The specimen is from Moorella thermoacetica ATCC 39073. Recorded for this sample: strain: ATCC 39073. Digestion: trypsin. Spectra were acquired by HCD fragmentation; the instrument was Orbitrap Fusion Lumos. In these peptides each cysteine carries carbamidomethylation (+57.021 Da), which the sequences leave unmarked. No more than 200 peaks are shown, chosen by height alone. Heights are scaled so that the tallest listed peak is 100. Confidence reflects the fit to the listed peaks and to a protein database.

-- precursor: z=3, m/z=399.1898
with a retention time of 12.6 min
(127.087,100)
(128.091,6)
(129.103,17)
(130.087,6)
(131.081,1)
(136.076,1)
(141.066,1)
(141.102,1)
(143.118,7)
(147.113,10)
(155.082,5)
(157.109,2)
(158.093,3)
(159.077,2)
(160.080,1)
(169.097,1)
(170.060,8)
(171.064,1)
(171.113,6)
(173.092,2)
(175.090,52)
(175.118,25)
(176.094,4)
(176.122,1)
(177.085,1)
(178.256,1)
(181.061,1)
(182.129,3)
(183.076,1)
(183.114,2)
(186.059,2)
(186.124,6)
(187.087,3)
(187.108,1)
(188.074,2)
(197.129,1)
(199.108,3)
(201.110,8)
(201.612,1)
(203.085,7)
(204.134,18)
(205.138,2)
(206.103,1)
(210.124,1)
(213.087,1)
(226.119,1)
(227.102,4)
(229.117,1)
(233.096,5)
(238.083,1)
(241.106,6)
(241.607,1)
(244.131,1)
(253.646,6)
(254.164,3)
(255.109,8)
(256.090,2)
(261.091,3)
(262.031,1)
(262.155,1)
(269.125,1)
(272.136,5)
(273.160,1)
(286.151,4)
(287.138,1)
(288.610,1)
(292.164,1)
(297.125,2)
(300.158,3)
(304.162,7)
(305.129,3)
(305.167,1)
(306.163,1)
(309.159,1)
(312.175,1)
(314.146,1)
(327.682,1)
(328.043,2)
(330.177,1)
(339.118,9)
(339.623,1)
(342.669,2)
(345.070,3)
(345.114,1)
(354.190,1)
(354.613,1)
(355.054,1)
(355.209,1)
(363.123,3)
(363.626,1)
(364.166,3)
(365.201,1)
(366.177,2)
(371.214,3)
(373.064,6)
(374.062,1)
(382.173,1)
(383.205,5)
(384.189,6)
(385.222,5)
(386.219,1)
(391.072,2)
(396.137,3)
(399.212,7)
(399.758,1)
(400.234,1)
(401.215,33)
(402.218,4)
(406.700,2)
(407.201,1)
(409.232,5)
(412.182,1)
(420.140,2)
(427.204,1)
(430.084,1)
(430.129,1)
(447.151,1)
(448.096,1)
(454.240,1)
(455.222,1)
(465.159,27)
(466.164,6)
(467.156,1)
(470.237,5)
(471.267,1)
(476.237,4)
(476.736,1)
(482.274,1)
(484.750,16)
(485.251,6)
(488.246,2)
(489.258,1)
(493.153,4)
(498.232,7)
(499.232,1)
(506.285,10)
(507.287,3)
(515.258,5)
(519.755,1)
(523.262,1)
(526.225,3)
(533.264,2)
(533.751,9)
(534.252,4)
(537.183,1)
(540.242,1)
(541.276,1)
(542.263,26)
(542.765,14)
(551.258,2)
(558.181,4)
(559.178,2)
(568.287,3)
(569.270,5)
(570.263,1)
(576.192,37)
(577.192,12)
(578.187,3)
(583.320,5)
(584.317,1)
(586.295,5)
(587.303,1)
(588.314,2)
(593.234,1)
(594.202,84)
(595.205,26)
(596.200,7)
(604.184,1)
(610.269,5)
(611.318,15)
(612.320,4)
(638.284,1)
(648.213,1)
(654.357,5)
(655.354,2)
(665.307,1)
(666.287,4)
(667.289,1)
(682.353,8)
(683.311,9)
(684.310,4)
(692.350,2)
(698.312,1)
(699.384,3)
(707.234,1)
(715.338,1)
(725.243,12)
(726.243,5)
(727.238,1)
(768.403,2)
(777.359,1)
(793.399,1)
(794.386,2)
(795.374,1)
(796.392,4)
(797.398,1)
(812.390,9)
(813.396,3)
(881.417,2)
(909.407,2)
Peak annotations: y1 +R at 175.118, y2 +H at 312.175, y3 +P at 409.232, y4 +P at 506.285, y4^2 at 253.646, y6 +GE at 692.350, y7 +T at 793.399, y9^2 +AM at 498.232, y10^2 +A at 533.751, y1-H2O at 157.109, y1-NH3 at 158.093, y4-NH3 at 489.258, y5-H2O^2 at 309.159, b2-H2O at 183.076, a2 at 173.092, a3 at 244.131, y1 isotope at 176.122, y4 isotope at 507.287, y10^2 isotope at 534.252
Sequence: EAAMTGEPPHR
Estimated confidence: 90%
Could also be: none found
Mods: none; Error: +2.0 ppm; Explained intensity: 8%; Bonds covered: 8 of 10; Species: Moorella thermoacetica; Order not shown by the fragments: A3-M4, G6-E7
Probably mixed in: IDRPEANPER, 3+, precursor 399.54. Ions: b2 at 229.117, y2 at 304.162, b3 at 385.222, y3 at 401.215, b4 at 482.274, y4 at 515.258, y5 at 586.295, b5 at 611.318, b6 at 682.353, y6 at 715.338, b7 at 796.392, y7 at 812.390